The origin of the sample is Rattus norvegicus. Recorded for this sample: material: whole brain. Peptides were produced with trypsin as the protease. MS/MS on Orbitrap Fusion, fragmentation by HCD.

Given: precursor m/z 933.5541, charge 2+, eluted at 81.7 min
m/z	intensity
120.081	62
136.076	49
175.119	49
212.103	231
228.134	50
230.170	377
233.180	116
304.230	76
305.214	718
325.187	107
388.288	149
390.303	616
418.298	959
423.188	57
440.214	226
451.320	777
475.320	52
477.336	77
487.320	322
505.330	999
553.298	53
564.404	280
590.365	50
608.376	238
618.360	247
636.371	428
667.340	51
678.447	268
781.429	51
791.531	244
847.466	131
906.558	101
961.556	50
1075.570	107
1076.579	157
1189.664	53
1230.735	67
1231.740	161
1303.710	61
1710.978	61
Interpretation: [+304.2071]-ISMPNIDLNLK[+304.2071] [99%]
Precursor mass error: -0.3 ppm; Share of listed intensity explained: 82%; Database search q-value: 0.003; Observed mass: 1865.094 Da; Order taken from the database: P4-N5
Fragment annotation:
ion	m/z
PN internal	212.10
NI internal	228.13
tag ion	305.21
PNI internal	325.19
a1	390.30
b1	418.30
PNID internal	440.21
y1	451.32
a2	477.34
b2-H2O	487.32
b2	505.33
PNIDL internal	553.30
y2	564.40
a3	608.38
b3-H2O	618.36
b3	636.37
PNIDLN internal	667.34
y3	678.45
y4	791.53
b5	847.47
y5	906.56
b7	1075.57
y8	1230.74